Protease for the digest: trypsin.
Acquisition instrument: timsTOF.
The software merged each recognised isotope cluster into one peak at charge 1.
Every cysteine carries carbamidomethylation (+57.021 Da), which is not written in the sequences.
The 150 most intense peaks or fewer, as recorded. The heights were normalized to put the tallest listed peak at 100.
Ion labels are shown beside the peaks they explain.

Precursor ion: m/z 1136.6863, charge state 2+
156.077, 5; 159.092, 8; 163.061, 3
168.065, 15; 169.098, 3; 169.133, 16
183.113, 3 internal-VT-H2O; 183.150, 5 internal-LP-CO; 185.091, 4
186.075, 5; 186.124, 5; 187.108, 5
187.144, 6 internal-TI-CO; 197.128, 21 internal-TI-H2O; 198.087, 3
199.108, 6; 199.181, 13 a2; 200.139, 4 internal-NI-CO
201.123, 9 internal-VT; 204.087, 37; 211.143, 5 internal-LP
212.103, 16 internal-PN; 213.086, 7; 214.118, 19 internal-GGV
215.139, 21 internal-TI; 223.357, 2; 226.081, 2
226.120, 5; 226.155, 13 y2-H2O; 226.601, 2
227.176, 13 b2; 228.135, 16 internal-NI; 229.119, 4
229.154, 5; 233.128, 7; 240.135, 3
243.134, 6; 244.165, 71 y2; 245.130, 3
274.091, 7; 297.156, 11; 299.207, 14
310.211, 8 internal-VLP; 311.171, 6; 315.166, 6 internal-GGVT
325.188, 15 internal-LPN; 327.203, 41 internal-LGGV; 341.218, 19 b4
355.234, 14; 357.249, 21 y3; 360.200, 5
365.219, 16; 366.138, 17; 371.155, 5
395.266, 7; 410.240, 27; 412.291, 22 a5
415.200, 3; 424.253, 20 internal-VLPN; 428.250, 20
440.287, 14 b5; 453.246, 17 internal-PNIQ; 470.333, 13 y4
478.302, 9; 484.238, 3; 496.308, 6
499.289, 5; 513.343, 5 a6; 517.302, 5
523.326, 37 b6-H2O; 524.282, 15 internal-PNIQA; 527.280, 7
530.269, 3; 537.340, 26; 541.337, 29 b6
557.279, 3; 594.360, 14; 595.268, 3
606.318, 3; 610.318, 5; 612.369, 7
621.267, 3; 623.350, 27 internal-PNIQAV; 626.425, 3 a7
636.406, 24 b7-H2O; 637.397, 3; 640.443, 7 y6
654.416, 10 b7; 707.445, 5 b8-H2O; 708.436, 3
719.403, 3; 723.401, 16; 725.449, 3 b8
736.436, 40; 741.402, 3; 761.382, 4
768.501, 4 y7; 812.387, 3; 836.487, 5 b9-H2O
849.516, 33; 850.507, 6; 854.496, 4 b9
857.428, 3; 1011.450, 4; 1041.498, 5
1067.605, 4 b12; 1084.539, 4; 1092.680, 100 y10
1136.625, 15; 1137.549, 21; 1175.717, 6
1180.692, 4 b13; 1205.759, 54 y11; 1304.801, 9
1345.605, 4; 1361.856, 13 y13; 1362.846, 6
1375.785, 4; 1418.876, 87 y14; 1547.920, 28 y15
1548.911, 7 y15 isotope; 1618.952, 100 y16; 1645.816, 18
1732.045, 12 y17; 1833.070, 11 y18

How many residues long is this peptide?
23 amino acid residues.

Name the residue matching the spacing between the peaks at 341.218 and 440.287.
The two peaks differ by 99.069; this matches valine (V), residue mass 99.068.

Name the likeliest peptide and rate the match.
LLGGVTIAQ[+0.9840]GGVLPNIQAVLLPK
Probability correct: 0.99
Not ruled out: none found

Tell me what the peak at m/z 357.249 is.
The peak at m/z 357.249 is the ion y3, which here means the last 3 residues (LPK), charge 1+.